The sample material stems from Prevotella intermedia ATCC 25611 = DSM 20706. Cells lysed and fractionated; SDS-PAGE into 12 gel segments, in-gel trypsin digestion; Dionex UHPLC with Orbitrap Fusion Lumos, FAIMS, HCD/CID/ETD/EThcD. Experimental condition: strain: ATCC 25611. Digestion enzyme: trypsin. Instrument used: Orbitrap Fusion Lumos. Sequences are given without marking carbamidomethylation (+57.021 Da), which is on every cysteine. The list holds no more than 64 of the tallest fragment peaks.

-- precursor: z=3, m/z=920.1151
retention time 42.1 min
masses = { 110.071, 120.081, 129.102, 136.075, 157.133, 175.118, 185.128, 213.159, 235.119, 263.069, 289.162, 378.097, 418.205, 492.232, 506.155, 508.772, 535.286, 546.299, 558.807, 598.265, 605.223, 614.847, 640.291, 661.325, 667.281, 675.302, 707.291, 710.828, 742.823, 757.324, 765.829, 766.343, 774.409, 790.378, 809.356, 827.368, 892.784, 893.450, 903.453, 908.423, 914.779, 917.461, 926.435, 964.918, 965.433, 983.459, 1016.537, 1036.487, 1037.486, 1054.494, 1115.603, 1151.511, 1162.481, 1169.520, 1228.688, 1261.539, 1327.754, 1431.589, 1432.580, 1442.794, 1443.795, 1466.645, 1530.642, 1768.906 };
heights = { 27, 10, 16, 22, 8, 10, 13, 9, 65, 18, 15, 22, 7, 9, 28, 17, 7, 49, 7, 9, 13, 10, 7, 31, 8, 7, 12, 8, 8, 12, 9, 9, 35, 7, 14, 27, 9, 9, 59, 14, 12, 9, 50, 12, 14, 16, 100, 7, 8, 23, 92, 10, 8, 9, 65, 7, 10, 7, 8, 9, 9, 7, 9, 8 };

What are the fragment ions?
* 110.071 = Imm-H
* 120.081 = Imm-F
* 175.118 = y1
* 213.159 = internal VI
* 235.119 = b2
* 263.069 = internal DM(+15.99)
* 289.162 = y2
* 378.097 = internal DM(+15.99)D
* 418.205 = y3
* 492.232 = b9²⁺
* 508.772 = y8²⁺
* 546.299 = y4
* 598.265 = b5
* 614.847 = y10²⁺
* 661.325 = y5
* 707.291 = b13-H2O²⁺
* 765.829 = b14²⁺
* 774.409 = y6
* 809.356 = b7-H2O
* 827.368 = b7
* 903.453 = y7
* 908.423 = b8-H2O
* 926.435 = b8
* 983.459 = b9
* 1016.537 = y8
* 1036.487 = b10-H2O
* 1037.486 = b10-H2O isotope
* 1054.494 = b10
* 1115.603 = y9
* 1151.511 = b11-H2O
* 1169.520 = b11
* 1228.688 = y10
* 1327.754 = y11
* 1431.589 = b13
* 1442.794 = y12
* 1443.795 = y12 isotope
* 1466.645 = b14-CH4SO
* 1530.642 = b14
* 1768.906 = y16-CH4SO

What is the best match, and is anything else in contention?
HPSEFTQVGADM(+15.99)DVIVLEIDKENR, very high, 99%

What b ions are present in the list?
b2, b5, b7, b8, b9, b10, b11, b13 and b14.

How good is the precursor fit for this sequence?
That is an error of -1.6 ppm, since the calculated m/z is 920.1166.